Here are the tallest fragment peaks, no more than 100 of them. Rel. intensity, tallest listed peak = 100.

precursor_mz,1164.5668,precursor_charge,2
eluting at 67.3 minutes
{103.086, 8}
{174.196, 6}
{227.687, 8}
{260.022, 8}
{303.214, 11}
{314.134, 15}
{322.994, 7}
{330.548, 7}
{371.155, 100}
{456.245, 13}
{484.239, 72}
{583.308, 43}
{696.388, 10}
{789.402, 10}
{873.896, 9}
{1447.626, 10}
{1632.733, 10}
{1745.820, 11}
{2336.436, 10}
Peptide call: [Formyl]-DLGGIVLANAC[Carbamidomethyl]GPC[Carbamidomethyl]IGQWDRK
Chance of being right: 40%
Neutral mass: 2327.119 Da
Fragment matches:
y2: 303.21
y6: 789.40
y14: 1632.73
y15: 1745.82
b3: 314.13
b4: 371.16
b5: 484.24
b6: 583.31
b7: 696.39
a5: 456.25

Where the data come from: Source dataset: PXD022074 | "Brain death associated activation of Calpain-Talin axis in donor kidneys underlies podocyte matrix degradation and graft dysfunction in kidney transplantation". Sampled organism(s): Homo sapiens. Recorded for this sample: run type: fraction series; material: kidney cortex biopsy, pooled; fraction: gel slice 09. The proteins underwent trypsin digestion. For these measurements the instrument was Q Exactive HF.